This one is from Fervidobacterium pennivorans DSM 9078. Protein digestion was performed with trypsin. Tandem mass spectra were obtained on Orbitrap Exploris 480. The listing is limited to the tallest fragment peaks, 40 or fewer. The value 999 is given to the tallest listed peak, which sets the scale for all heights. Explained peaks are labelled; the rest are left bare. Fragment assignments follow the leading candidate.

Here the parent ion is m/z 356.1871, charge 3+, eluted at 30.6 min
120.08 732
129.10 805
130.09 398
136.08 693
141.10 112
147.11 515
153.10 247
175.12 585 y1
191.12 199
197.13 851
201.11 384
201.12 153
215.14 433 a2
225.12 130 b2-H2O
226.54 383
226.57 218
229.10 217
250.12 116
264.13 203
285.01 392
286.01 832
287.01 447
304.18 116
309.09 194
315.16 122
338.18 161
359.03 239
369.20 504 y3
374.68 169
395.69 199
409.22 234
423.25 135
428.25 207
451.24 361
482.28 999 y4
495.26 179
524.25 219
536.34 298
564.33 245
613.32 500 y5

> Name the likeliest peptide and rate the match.
1. ELNPMLGHR [99%]

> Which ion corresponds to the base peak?
That's y4 at m/z 482.28, in other words the last 4 residues (LGHR), charge 1+.

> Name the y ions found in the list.
y1, y3, y4 and y5.